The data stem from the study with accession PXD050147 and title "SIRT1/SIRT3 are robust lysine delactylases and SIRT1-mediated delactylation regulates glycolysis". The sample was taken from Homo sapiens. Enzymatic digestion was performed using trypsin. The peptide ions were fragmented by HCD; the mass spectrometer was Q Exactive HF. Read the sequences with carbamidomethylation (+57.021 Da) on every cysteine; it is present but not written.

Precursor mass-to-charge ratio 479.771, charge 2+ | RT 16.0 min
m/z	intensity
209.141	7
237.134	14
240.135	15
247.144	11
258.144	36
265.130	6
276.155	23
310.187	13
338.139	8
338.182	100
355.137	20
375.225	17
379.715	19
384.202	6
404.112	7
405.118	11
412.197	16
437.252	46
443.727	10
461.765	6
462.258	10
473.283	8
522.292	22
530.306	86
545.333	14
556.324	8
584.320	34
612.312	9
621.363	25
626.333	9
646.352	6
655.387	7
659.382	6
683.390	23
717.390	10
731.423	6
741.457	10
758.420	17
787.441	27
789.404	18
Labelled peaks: 276.155 y2 +EK, 375.225 y3 +V, 522.292 y4 +F, 621.363 y5 +V, 758.420 y6 +H, 379.715 y6++, 338.182 b2 +K[Lactyl]H, 437.252 b3 +V, 584.320 b4 +F, 683.390 b5 +V, 258.144 y2-H2O, 310.187 a2, 556.324 a4, 209.141 HV-CO internal, 237.134 HV internal, 247.144 VF internal, 384.202 HVF internal
Matches:
* K[Lactyl]HVFVEK [0.90]
Molecular formula: C45H71N11O12 | Calculated monoisotopic mass: 957.5284 Da | Share of listed intensity explained: 57% | Protein match: Glutamate-rich protein 1 (ERICH1, Q86X53) | Taxon: Homo sapiens | Precursor neutral mass: 957.527 Da